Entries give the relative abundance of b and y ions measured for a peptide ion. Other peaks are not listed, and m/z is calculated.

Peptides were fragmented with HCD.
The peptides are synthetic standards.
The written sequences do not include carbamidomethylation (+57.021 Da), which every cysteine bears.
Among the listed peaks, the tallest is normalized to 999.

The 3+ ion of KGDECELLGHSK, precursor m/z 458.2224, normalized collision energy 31
<pre>
147.1128 Th, 262 = y1
214.6162 Th, 42 = y4²⁺
215.6003 Th, 16 = b4²⁺
234.1448 Th, 300 = y2
271.1583 Th, 173 = y5²⁺
295.6156 Th, 55 = b5²⁺
301.1506 Th, 70 = b3
327.7003 Th, 77 = y6²⁺
360.1369 Th, 84 = b6²⁺
371.2037 Th, 239 = y3
428.2252 Th, 991 = y4
430.1932 Th, 384 = b4
472.2369 Th, 27 = y8²⁺
536.7582 Th, 19 = y9²⁺
541.3093 Th, 999 = y5
570.2611 Th, 10 = b10²⁺
590.2239 Th, 281 = b5
594.2717 Th, 16 = y10²⁺
613.7772 Th, 37 = b11²⁺
622.7824 Th, 99 = y11²⁺
654.3933 Th, 380 = y6
719.2665 Th, 947 = b6
783.4359 Th, 125 = y7
832.3505 Th, 394 = b7
945.4346 Th, 13 = b8
1002.4561 Th, 33 = b9
</pre>

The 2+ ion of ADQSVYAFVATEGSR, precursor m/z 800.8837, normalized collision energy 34
<pre>
175.1190 Th, 999 = y1
187.0713 Th, 97 = b2
315.1299 Th, 134 = b3
319.1725 Th, 144 = y3
549.2627 Th, 108 = y5
600.3064 Th, 121 = y11²⁺
620.2998 Th, 165 = y6
719.3682 Th, 131 = y7
866.4366 Th, 212 = y8
937.4738 Th, 305 = y9
1100.5371 Th, 433 = y10
</pre>

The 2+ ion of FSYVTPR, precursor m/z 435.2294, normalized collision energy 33
<pre>
175.1190 Th, 346 = y1
235.1077 Th, 999 = b2
272.1717 Th, 56 = y2
373.2194 Th, 108 = y3
472.2878 Th, 182 = y4
635.3511 Th, 251 = y5
722.3832 Th, 210 = y6
</pre>

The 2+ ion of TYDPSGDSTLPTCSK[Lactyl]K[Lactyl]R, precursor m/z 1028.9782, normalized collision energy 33
<pre>
175.1190 Th, 999 = y1
265.1183 Th, 343 = b2
375.2350 Th, 205 = y2
380.1452 Th, 552 = b3
662.3832 Th, 505 = y4
736.2784 Th, 167 = b7
1037.4421 Th, 258 = b10
1493.7264 Th, 372 = y12
</pre>

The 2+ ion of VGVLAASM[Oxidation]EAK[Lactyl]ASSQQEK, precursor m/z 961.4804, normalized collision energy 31
<pre>
147.1128 Th, 677 = y1
157.0972 Th, 180 = b2
256.1656 Th, 458 = b3
369.2496 Th, 35 = b4
404.2140 Th, 38 = y3
440.2867 Th, 113 = b5
511.3239 Th, 106 = b6
532.2725 Th, 156 = y4
573.2972 Th, 147 = b11²⁺
598.3559 Th, 13 = b7
619.3046 Th, 226 = y5
706.3221 Th, 999 = y12²⁺
706.3366 Th, 999 = y6
777.3593 Th, 512 = y14²⁺
777.3737 Th, 512 = y7
833.9012 Th, 76 = y15²⁺
874.4339 Th, 485 = b9
883.4355 Th, 469 = y16²⁺
945.4710 Th, 688 = b10
977.4898 Th, 168 = y8
1048.5270 Th, 552 = y9
1145.5870 Th, 19 = b11
1177.5696 Th, 367 = y10
1216.6241 Th, 44 = b12
1324.6050 Th, 119 = y11
1411.6370 Th, 68 = y12
1482.6741 Th, 299 = y13
</pre>

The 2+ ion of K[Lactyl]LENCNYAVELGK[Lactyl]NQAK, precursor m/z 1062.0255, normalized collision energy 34
<pre>
147.1128 Th, 91 = y1
218.1499 Th, 158 = y2
314.2074 Th, 617 = b2
346.2085 Th, 161 = y3
443.2500 Th, 543 = b3
460.2514 Th, 626 = y4
557.2930 Th, 226 = b4
582.7713 Th, 50 = b9²⁺
660.3675 Th, 269 = y5
717.3890 Th, 999 = y6
830.4730 Th, 661 = y7
959.5156 Th, 779 = y8
1058.5841 Th, 485 = y9
1129.6212 Th, 630 = y10
1292.6844 Th, 282 = y11
1406.7274 Th, 222 = y12
</pre>

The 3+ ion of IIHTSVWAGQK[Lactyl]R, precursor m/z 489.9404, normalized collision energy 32
<pre>
175.1190 Th, 201 = y1
227.1754 Th, 10 = b2
252.1505 Th, 20 = y3²⁺
280.6612 Th, 49 = y4²⁺
316.1797 Th, 100 = y5²⁺
326.1949 Th, 6 = b6²⁺
364.2343 Th, 88 = b3
375.2350 Th, 135 = y2
409.2194 Th, 37 = y6²⁺
419.2345 Th, 49 = b7²⁺
454.7531 Th, 24 = b8²⁺
458.7536 Th, 1 = y7²⁺
465.2820 Th, 64 = b4
503.2936 Th, 138 = y3
552.3140 Th, 84 = b5
560.3151 Th, 999 = y4
621.3229 Th, 47 = y10²⁺
631.3522 Th, 621 = y5
647.3511 Th, 41 = b11²⁺
651.3824 Th, 166 = b6
817.4315 Th, 63 = y6
837.4617 Th, 34 = b7
908.4988 Th, 8 = b8
965.5203 Th, 10 = b9
1003.5320 Th, 3 = y8
</pre>

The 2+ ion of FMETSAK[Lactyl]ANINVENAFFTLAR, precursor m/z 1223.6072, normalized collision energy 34
<pre>
175.1190 Th, 999 = y1
246.1561 Th, 324 = y2
279.1162 Th, 265 = b2
359.2401 Th, 197 = y3
408.1588 Th, 200 = b3
460.2878 Th, 308 = y4
509.2065 Th, 194 = b4
607.3562 Th, 248 = y5
754.4246 Th, 199 = y6
867.3917 Th, 165 = b7
939.5047 Th, 380 = y8
1068.5472 Th, 432 = y9
1167.6157 Th, 222 = y10
1281.6586 Th, 834 = y11
1394.7427 Th, 201 = y12
1508.7856 Th, 462 = y13
1579.8228 Th, 654 = y14
</pre>

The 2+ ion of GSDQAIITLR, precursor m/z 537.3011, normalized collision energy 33
<pre>
145.0608 Th, 75 = b2
175.1190 Th, 237 = y1
260.0877 Th, 71 = b3
288.2030 Th, 79 = y2
308.2130 Th, 5 = y5²⁺
388.1463 Th, 44 = b4
389.2507 Th, 423 = y3
459.1834 Th, 98 = b5
502.3347 Th, 954 = y4
572.2675 Th, 33 = b6
615.4188 Th, 946 = y5
685.3515 Th, 7 = b7
686.4559 Th, 999 = y6
814.5145 Th, 224 = y7
929.5414 Th, 125 = y8
</pre>

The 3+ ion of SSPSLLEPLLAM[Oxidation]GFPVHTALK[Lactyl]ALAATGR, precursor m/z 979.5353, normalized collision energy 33
<pre>
175.0713 Th, 41 = b2
175.1190 Th, 65 = y1
232.1404 Th, 59 = y2
272.1241 Th, 37 = b3
333.1881 Th, 57 = y3
359.1561 Th, 69 = b4
404.2252 Th, 127 = y4
472.2402 Th, 61 = b5
475.2623 Th, 147 = y5
585.3243 Th, 49 = b6
588.3464 Th, 92 = y6
641.3673 Th, 91 = y12²⁺
659.3835 Th, 175 = y7
714.3668 Th, 28 = b7
739.4279 Th, 118 = y14²⁺
812.9621 Th, 44 = y15²⁺
841.4728 Th, 55 = y16²⁺
859.4996 Th, 170 = y8
914.9905 Th, 57 = y17²⁺
950.5091 Th, 61 = y18²⁺
972.5837 Th, 132 = y9
1007.0511 Th, 68 = y19²⁺
1043.6207 Th, 231 = y10
1063.5931 Th, 17 = y20²⁺
1112.1195 Th, 253 = y21²⁺
1144.6685 Th, 378 = y11
1176.6409 Th, 42 = y22²⁺
1233.1829 Th, 26 = y23²⁺
1281.7274 Th, 344 = y12
1312.6818 Th, 14 = b13
1380.7958 Th, 71 = y13
1381.7673 Th, 54 = y26²⁺
1477.8485 Th, 999 = y14
1624.9170 Th, 68 = y15
1681.9384 Th, 200 = y16
1828.9738 Th, 28 = y17
1900.0110 Th, 16 = y18
</pre>

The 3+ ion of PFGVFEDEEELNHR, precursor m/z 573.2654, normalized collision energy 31
<pre>
156.5926 Th, 30 = y2²⁺
175.1190 Th, 754 = y1
245.1284 Th, 433 = b2
302.1499 Th, 706 = b3
312.1779 Th, 345 = y2
399.1987 Th, 72 = y6²⁺
401.2183 Th, 388 = b4
426.2208 Th, 746 = y3
463.7200 Th, 95 = y7²⁺
521.2334 Th, 512 = y8²⁺
539.3049 Th, 505 = y4
548.2867 Th, 524 = b5
585.7547 Th, 323 = y9²⁺
659.2889 Th, 999 = y10²⁺
668.3475 Th, 933 = y5
677.3293 Th, 260 = b6
737.3339 Th, 355 = y12²⁺
792.3563 Th, 681 = b7
797.3900 Th, 531 = y6
810.8681 Th, 450 = y13²⁺
921.3989 Th, 128 = b8
926.4326 Th, 148 = y7
1041.4596 Th, 484 = y8
1050.4415 Th, 12 = b9
1170.5022 Th, 280 = y9
1179.4840 Th, 14 = b10
1317.5706 Th, 518 = y10
</pre>

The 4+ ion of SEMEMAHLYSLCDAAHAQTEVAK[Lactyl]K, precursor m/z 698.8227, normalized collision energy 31
<pre>
147.1128 Th, 297 = y1
217.0819 Th, 999 = b2
316.1783 Th, 16 = y8³⁺
347.2289 Th, 193 = y2
348.1224 Th, 85 = b3
418.2660 Th, 429 = y3
477.1650 Th, 35 = b4
517.3344 Th, 151 = y4
542.2933 Th, 161 = y9²⁺
577.8118 Th, 77 = y10²⁺
646.3770 Th, 65 = y5
646.7861 Th, 21 = b11²⁺
670.8439 Th, 104 = y12²⁺
747.4247 Th, 137 = y6
816.3015 Th, 45 = b7
859.4029 Th, 37 = y22³⁺
875.4833 Th, 116 = y7
923.8815 Th, 9 = b16²⁺
929.3856 Th, 27 = b8
946.5204 Th, 198 = y8
1083.5793 Th, 80 = y9
1092.4489 Th, 49 = b9
1154.6165 Th, 132 = y10
1225.6536 Th, 42 = y11
1340.6804 Th, 8 = y12
</pre>

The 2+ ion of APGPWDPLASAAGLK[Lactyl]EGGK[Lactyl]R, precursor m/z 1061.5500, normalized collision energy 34
<pre>
169.0972 Th, 105 = b2
175.1190 Th, 999 = y1
226.1186 Th, 281 = b3
323.1714 Th, 102 = b4
489.2780 Th, 133 = y4
618.3206 Th, 110 = y5
624.2776 Th, 252 = b6
1059.5793 Th, 214 = y9
1130.6165 Th, 201 = y10
1217.6484 Th, 313 = y11
1288.6855 Th, 269 = y12
1498.8224 Th, 730 = y14
</pre>

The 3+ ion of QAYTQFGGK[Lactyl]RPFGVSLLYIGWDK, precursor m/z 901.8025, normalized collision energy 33
<pre>
147.1128 Th, 680 = y1
200.1030 Th, 308 = b2
262.1397 Th, 511 = y2
363.1663 Th, 169 = b3
448.2191 Th, 404 = y3
504.2816 Th, 168 = y8²⁺
505.2405 Th, 999 = y4
618.3246 Th, 706 = y5
781.3879 Th, 420 = y6
894.4720 Th, 194 = y7
983.0333 Th, 662 = y17²⁺
1056.5675 Th, 429 = y18²⁺
1094.5880 Th, 203 = y9
1171.1206 Th, 235 = y20²⁺
1221.6339 Th, 421 = b21²⁺
1252.6522 Th, 185 = y21²⁺
</pre>